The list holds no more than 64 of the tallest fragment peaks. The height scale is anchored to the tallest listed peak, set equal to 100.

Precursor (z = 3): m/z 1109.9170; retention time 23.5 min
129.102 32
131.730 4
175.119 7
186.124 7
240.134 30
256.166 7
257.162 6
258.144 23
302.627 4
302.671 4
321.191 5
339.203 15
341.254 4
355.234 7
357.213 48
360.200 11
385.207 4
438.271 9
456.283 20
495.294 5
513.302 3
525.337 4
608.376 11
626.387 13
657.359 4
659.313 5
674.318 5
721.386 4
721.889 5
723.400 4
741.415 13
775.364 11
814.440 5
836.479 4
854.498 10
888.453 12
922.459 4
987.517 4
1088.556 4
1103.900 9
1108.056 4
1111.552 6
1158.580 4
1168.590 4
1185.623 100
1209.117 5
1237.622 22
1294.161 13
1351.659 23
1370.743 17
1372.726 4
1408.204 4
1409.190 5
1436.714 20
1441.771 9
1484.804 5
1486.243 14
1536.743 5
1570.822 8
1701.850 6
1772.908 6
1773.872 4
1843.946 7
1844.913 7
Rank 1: EKVVGIDLGTTNSAVAAMEAGKPTVITNAEGQR
Match confidence: 0.99
Theoretical neutral mass: 3326.7140 Da; Precursor mass error: +4.6 ppm; Explained intensity: 85%; Protein match: Uncharacterized protein (LOC100842588, I1ITD0); Neutral mass: 3326.729 Da; Termini: one end was not made by the enzyme
Peak labels: 175.119 [y1]; 186.124 [int GK]; 240.134 [b2-H2O]; 256.166 [int VVG]; 257.162 [int AGK]; 258.144 [b2]; 339.203 [b3-H2O]; 357.213 [b3]; 360.200 [y3]; 385.207 [int VGID]; 438.271 [b4-H2O]; 456.283 [b4]; 495.294 [b5-H2O]; 513.302 [b5]; 608.376 [b6-H2O]; 626.387 [b6]; 657.359 [y12++]; 674.318 [y6]; 721.386 [y14++]; 721.889 [y14++ M+1]; 723.400 [b7-H2O]; 741.415 [b7]; 775.364 [y7]; 836.479 [b8-H2O]; 854.498 [b8]; 888.453 [y8]; 922.459 [y18++]; 987.517 [y9]; 1088.556 [y10]; 1103.900 [precursor-H2O+++]; 1108.056 [y22++]; 1158.580 [y23++]; 1168.590 [y11-NH3]; 1185.623 [y11]; 1209.117 [y24++]; 1237.622 [y25++]; 1294.161 [y26++]; 1351.659 [y27++]; 1370.743 [y13]; 1408.204 [y28++]; 1436.714 [y29++]; 1441.771 [y14]; 1484.804 [b15]; 1486.243 [y30++]; 1570.822 [y15]; 1701.850 [y16]; 1772.908 [y17]; 1843.946 [y18]

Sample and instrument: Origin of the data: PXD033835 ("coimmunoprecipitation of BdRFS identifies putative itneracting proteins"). Taxon: Brachypodium distachyon. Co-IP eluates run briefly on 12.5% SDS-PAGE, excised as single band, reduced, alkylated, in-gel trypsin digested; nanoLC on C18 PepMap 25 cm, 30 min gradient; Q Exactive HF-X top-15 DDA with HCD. The sample: material: leaf; health: healthy; extract: co-immunoprecipitation eluate, in-gel trypsin digest. Cleavage enzyme: trypsin. The peptide ions were fragmented by HCD.